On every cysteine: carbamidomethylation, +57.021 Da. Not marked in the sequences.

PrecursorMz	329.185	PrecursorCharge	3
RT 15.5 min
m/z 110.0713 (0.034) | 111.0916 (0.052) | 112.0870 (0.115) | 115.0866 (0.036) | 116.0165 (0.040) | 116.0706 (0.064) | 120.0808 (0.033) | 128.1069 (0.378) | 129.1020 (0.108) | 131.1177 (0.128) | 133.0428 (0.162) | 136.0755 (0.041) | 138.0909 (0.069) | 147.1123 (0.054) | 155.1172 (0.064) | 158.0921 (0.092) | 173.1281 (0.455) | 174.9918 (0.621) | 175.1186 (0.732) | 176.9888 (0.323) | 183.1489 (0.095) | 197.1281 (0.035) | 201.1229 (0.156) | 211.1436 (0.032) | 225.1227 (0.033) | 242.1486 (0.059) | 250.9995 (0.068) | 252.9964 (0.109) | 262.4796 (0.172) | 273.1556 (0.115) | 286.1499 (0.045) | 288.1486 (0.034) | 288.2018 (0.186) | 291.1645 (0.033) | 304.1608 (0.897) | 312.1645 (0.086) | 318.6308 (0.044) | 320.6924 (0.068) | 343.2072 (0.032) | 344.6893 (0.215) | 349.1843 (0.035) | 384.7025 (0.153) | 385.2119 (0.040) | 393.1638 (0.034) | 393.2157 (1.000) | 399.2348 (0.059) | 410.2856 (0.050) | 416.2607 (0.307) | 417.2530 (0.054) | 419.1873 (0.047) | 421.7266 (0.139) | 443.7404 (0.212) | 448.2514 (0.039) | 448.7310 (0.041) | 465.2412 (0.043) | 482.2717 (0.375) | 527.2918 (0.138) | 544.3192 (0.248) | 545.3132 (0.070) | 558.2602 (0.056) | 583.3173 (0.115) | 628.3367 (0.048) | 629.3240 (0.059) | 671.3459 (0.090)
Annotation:
175.1186  y_1 +R
304.1608  y_2 +E
419.1873  y_3 +D
288.1486  y_4++ +R
344.6893  y_5++ +I
393.2157  y_6++ +P
262.4796  y_6+++
443.7404  y_7++ +T
201.1229  b_2 +VT
158.0921  y_1-NH3
286.1499  y_2-H2O
558.2602  y_4-NH3
671.3459  y_5-NH3
384.7025  y_6-NH3++
173.1281  a_2
183.1489  PI-CO internal
211.1436  PI internal
482.2717  PIRD internal
112.0870  imm(R-NH3)
Leading candidate: VTPIRDER
Certainty: 0.99
Mods: none
Intensity explained: 52%
Backbone bonds with an ion: 7 of 7

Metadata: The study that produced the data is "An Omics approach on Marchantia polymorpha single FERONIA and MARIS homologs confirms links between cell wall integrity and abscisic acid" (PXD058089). Sample: Marchantia polymorpha. Experimental condition: run type: fraction series; material: thallus with rhizoids; pooled conditions: Tak-1, Tak-2, Mpfer-1, Mpmri-1; extract: strong cation exchange fractionation; fraction: SCX fraction 8. Proteins were cut into peptides with trypsin. Instrument and fragmentation method: Q Exactive Plus, HCD.